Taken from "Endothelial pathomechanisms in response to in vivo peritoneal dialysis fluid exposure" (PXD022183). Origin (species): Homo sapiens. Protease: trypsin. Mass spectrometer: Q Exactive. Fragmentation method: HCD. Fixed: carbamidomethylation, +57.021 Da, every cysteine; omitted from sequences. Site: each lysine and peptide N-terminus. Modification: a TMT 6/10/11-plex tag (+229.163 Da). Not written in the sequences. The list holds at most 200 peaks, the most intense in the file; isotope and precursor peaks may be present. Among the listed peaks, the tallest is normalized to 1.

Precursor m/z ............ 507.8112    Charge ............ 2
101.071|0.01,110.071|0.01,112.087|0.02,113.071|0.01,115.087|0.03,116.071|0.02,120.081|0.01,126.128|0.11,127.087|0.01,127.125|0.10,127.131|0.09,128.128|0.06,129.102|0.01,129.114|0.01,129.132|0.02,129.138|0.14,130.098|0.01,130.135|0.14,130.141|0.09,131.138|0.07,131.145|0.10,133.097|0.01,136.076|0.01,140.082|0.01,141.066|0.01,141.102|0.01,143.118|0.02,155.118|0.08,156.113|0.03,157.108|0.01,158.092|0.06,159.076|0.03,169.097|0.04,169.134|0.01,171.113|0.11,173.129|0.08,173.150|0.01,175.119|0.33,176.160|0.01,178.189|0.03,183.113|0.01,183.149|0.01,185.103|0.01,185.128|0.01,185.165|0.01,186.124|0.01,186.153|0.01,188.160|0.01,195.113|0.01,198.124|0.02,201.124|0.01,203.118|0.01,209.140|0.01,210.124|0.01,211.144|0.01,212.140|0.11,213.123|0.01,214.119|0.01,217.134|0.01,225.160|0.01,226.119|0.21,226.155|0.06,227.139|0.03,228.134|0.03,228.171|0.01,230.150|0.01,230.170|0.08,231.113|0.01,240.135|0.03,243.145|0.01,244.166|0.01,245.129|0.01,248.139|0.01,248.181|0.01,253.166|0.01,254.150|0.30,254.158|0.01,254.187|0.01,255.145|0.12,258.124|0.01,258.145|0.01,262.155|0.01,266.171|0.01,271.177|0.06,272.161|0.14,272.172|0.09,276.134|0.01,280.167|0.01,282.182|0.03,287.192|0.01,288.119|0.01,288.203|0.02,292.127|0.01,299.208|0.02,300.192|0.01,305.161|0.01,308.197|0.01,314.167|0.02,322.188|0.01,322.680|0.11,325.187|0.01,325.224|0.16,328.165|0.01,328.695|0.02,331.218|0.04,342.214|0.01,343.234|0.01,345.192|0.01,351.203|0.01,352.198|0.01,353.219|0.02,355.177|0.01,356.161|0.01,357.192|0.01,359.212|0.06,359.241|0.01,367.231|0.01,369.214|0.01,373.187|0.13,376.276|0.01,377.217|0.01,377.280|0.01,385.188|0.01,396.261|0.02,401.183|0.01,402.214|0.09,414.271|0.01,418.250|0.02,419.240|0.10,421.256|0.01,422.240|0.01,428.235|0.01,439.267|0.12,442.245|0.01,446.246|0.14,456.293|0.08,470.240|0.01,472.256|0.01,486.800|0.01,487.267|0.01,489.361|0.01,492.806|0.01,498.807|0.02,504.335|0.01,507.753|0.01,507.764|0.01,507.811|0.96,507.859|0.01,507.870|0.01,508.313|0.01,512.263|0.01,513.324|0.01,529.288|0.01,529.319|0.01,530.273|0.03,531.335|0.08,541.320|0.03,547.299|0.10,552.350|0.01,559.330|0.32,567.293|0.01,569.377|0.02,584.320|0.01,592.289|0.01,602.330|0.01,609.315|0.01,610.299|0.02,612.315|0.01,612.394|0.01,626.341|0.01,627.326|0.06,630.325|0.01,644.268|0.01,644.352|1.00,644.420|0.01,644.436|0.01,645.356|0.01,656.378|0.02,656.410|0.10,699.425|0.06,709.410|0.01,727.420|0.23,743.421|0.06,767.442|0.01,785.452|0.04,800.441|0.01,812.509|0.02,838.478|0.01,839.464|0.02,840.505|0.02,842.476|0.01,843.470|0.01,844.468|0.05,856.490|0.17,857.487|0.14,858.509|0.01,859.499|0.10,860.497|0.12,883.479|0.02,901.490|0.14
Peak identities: 175.119 = y1 | 288.203 = y2 | 359.241 = y3 | 456.293 = y4 | 569.377 = y5 | 656.410 = y6 | 359.212 = b1 | 446.246 = b2 | 559.330 = b3 | 656.378 = b4 | 727.420 = b5 | 840.505 = b6 | 157.108 = y1-H2O | 158.092 = y1-NH3 | 271.177 = y2-NH3 | 342.214 = y3-NH3 | 439.267 = y4-NH3 | 552.350 = y5-NH3 | 428.235 = b2-H2O | 541.320 = b3-H2O | 709.410 = b5-H2O | 331.218 = a1 | 418.250 = a2 | 531.335 = a3 | 699.425 = a5 | 812.509 = a6 | 498.807 = parent-H2O++ | 507.811 = parent++ | 282.182 = internal-LPA | 369.214 = internal-SLPA | 112.087 = Imm-R-NH3 | 129.114 = Imm-R | 230.170 = whole tag | 126.128 = tag reporter | 127.125 = tag reporter | 127.131 = tag reporter | 128.128 = tag reporter | 129.132 = tag reporter | 129.138 = tag reporter | 130.135 = tag reporter | 130.141 = tag reporter | 131.138 = tag reporter | 131.145 = tag reporter | 508.313 = parent++ isotope
Best hit: ESLPALR [99%]
Calculated monoisotopic mass: 1013.6072 Da | Mass error: +0.6 ppm | Cleavages seen: 6 of 6 | Protein: Dynamin-2 (DNM2, P50570) | Location: 291-297 | Protein's organism: Homo sapiens